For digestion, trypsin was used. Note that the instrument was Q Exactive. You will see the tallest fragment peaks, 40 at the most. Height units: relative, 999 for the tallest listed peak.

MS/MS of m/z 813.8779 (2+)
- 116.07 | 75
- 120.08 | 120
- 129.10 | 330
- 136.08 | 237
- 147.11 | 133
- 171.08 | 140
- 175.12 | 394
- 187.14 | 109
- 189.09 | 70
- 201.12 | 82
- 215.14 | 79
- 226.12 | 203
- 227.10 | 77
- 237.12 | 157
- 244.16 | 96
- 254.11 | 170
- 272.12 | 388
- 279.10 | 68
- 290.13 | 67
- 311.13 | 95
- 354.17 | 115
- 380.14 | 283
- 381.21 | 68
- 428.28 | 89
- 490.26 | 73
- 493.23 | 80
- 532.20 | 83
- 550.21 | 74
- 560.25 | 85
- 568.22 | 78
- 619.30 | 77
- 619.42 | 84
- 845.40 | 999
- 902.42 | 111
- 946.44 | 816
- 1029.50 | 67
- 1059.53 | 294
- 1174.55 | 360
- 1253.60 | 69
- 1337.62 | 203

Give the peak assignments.
* 136.08 = immonium Y
* 171.08 = b2-H2O
* 175.12 = y1
* 187.14 = internal IT-CO
* 189.09 = b2
* 201.12 = internal TV
* 215.14 = internal IT
* 227.10 = internal PE
* 272.12 = b3-H2O
* 279.10 = internal YD
* 290.13 = b3
* 380.14 = internal TYD
* 490.26 = y4
* 493.23 = internal TYDI
* 550.21 = b5-H2O
* 568.22 = b5
* 619.30 = y5
* 845.40 = y7
* 946.44 = y8
* 1059.53 = y9
* 1174.55 = y10

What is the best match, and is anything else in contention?
STTYDITPEETVDR
Confidence: 99%

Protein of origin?
ISG15 ubiquitin like modifier (LOC115581768, A0A671XAJ7), residues 92 to 105.